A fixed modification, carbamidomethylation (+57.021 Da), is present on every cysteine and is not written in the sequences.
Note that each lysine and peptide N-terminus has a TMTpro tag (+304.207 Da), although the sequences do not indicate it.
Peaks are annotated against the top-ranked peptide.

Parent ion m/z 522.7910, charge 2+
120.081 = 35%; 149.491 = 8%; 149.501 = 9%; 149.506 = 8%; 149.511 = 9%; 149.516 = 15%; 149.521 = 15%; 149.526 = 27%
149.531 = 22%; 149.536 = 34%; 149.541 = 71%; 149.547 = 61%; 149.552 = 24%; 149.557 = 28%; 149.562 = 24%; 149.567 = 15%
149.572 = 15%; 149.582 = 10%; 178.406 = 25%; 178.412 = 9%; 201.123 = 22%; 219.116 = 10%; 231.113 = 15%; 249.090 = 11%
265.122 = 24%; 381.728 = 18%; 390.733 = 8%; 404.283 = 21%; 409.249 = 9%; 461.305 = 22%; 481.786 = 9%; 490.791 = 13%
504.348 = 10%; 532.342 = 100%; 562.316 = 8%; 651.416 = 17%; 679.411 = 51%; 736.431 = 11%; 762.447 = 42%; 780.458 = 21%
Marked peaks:
immonium F	120.081
y2-CH4SO+	201.123
y2+	265.122
b1+	404.283
b2+	461.305
parent-CH4SO++	490.791
a3+	504.348
b3+	532.342
a4+	651.416
b4+	679.411
b5-H2O+	762.447
b5+	780.458
Rank 1: VGAFTM[Oxidation]V
Certainty: 99%
Mods: oxidation on M6; Chemical formula: C41[13C]7H78N8[15N]2O13S; Monoisotopic mass: 1043.5646 Da; Matched intensity: 42%; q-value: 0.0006; From protein: Aspartate aminotransferase, mitochondrial (GOT2, P00505); Protein's organism: Homo sapiens; Neutral mass: 1043.567 Da; Specificity: one end was not made by the enzyme; Order not shown by the fragments: M6-V7

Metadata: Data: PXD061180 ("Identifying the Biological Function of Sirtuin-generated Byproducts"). Sample organism: Homo sapiens. The digesting enzyme was trypsin. Measured on Orbitrap Fusion Lumos (HCD).